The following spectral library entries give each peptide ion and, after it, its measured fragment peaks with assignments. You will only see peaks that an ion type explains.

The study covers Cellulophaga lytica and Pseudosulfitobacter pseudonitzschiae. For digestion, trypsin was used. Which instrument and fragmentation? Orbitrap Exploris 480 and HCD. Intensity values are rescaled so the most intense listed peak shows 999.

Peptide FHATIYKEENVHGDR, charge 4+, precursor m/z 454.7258
110.071 <905> [imm H]
120.081 <677> [imm F]
136.076 <964> [imm Y]
175.119 <337> [y1]
242.617 <327> [y4^2]
257.139 <217> [a2]
285.135 <755> [b2]
347.168 <900> [y3]
356.172 <250> [b3]
413.699 <210> [y7^2]
416.201 <166> [y10^3]
417.959 <999> [y14^4]
418.208 <878> [y14^4 isotope]
423.237 <230> [int HATI]
439.209 <186> [b4-H2O]
457.219 <318> [b4]
469.207 <339> [y8-H2O^2]
478.216 <539> [y8^2]
484.225 <771> [y4]
542.261 <780> [y9^2]
552.290 <220> [b5-H2O]
556.943 <308> [y14^3]
570.304 <217> [b5]
623.796 <447> [y10^2]
680.337 <212> [y11^2]
733.368 <368> [b6]
826.382 <175> [y7]
955.433 <269> [y8]
Conf.: near certain, 99%

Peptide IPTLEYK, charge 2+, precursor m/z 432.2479
129.102 <87> [y1-H2O]
130.086 <26> [y1-NH3]
136.076 <38> [imm Y]
147.112 <65> [y1]
171.113 <56> [int PT-CO]
181.097 <16> [int PT-H2O]
183.149 <47> [a2]
187.144 <29> [int TL-CO]
199.108 <71> [int PT]
211.145 <34> [b2]
215.140 <26> [int TL]
225.123 <12> [int LE-H2O]
243.133 <19> [int LE]
292.168 <13> [y2-H2O]
294.181 <38> [b3-H2O]
310.176 <221> [y2]
312.192 <42> [b3]
344.182 <48> [int TLE]
366.699 <12> [y6-H2O^2]
375.705 <999> [y6^2]
421.210 <54> [y3-H2O]
439.218 <76> [y3]
441.235 <178> [int PTLE]
507.248 <11> [int TLEY]
552.303 <170> [y4]
604.295 <56> [int PTLEY]
635.336 <25> [y5-H2O]
653.350 <457> [y5]
732.395 <51> [y6-H2O]
750.404 <740> [y6]
Conf.: near certain, 99%